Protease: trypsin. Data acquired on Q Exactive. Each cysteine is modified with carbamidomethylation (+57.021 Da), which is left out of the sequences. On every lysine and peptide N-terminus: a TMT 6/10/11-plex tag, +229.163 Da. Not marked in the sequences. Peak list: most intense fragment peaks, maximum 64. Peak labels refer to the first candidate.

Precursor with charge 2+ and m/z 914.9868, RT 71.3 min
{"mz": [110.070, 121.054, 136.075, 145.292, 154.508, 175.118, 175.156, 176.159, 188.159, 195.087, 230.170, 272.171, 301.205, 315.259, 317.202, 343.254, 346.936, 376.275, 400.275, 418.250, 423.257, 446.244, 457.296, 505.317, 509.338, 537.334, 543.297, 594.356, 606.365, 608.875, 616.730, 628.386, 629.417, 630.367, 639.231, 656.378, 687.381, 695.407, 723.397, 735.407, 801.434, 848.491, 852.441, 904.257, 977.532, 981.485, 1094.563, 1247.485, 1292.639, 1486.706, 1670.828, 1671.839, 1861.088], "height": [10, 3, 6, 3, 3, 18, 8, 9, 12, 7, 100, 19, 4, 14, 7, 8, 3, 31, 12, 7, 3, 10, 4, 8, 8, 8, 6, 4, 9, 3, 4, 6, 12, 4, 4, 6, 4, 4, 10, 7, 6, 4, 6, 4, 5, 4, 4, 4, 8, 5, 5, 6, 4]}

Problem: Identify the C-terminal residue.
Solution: It is lysine (K).

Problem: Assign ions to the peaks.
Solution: 376.275 is y1+ +K, 505.317 is y2+ +E, 606.365 is y3+ +T, 735.407 is y4+ +E, 848.491 is y5+ +L, 977.532 is y6+ +E, 1292.639 is y9+ +GEE, 1486.706 is y11+ +GH, 343.254 is b1+ +L, 400.275 is b2+ +G, 537.334 is b3+ +H, 594.356 is b4+ +G, 723.397 is b5+ +E, 852.441 is b6+ +E, 981.485 is b7+ +E, 1094.563 is b8+ +L, 315.259 is a1+, 509.338 is a3+, 695.407 is a5+, 110.070 is immonium H, 230.170 is tag ion

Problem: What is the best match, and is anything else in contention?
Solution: LGHGEEELETEK, probability 0.99

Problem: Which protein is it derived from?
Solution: RNA helicase aquarius (AQR, O60306), residues 879 to 890.

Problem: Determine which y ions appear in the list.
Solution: y1, y2, y3, y4, y5, y6, y9 and y11.

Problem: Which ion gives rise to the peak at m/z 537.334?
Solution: The peak at m/z 537.334 is b3+: the first 3 residues (LGH), charge 1+.

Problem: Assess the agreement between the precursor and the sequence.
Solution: Computed m/z 914.9883, giving -1.6 ppm error.